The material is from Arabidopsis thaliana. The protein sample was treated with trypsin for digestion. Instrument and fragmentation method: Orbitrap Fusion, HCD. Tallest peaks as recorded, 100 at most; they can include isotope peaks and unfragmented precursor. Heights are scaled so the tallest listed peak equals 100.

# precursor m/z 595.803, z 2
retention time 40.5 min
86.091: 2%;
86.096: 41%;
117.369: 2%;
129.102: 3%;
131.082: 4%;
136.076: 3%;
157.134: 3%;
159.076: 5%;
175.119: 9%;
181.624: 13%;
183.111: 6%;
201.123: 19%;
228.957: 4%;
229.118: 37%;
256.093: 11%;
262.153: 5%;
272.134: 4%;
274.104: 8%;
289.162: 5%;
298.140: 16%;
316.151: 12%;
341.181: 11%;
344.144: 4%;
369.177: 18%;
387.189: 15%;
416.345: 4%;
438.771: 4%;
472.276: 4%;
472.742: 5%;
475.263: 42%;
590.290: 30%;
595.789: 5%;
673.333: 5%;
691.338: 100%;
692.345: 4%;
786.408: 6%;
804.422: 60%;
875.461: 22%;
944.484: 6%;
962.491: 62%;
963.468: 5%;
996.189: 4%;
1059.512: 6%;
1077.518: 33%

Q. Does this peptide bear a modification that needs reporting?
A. No, there is none to report.

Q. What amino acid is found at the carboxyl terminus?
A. Arginine, i.e. R.

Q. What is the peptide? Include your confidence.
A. IDSALTDSVNR (secure, 99%)

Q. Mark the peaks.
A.
86.096: imm. L/I
131.082: internal-SA-CO
159.076: internal-SA
175.119: y1
201.123: a2
229.118: b2
256.093: internal-DSA-H2O
272.134: y2-NH3
274.104: internal-DSA
289.162: y2
298.140: b3-H2O
316.151: b3
369.177: b4-H2O
387.189: b4
472.742: y9-H2O(2+)
475.263: y4
590.290: y5
673.333: y6-H2O
691.338: y6
692.345: y6 M+1
786.408: y7-H2O
804.422: y7
875.461: y8
944.484: y9-H2O
962.491: y9
1059.512: y10-H2O
1077.518: y10

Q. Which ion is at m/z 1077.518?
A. You are looking at y10 at m/z 1077.518, which corresponds to the last 10 residues (DSALTDSVNR), charge 1+.

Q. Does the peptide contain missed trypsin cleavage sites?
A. Zero missed sites.